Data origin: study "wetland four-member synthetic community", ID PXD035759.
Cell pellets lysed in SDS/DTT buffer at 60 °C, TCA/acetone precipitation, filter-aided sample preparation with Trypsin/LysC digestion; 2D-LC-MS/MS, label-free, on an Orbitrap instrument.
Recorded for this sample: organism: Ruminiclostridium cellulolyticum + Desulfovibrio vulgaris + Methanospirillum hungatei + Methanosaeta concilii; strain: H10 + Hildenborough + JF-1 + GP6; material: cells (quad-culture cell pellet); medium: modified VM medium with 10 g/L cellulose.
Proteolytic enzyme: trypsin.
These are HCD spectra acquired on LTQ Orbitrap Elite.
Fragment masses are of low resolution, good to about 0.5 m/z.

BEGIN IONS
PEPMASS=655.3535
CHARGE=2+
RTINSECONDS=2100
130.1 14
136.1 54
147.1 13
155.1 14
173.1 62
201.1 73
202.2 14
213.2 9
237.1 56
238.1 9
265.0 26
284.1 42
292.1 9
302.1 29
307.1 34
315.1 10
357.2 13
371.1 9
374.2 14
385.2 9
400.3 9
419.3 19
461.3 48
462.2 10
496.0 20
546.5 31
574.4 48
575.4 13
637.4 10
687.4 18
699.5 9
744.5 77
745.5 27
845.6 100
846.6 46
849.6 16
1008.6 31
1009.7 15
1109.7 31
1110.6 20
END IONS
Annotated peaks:
| m/z | ion |
|---|---|
| 845.6 | y8 |
| 744.5 | y7 |
| 201.1 | b2 |
| 173.1 | a2 |
| 136.1 | imm(Y) |
| 574.4 | y5 |
| 461.3 | y4 |
| 846.6 | y8+i |
| 284.1 | b3-H2O |
| 1008.6 | y9 |
| 1109.7 | y10 |
| 302.1 | b3 |
| 745.5 | y7+i |
| 1110.6 | y10+i |
| 496.0 | y9-H2O^2 |
| 687.4 | y6 |
| 849.6 | b8 |
| 1009.7 | y9+i |
| 374.2 | y3 |
| 130.1 | y1-NH3 |
| 575.4 | y5+i |
| 357.2 | y3-NH3 |
| 147.1 | y1 |
| 462.2 | y4+i |
Top candidate: AETYTGIISNIK (0.99)
Calculated mass: 1308.6925 Da; Intensity explained: 75%; Cleavages seen: 9 of 11; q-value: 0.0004; Order not shown by the fragments: A1-E2, N10-I11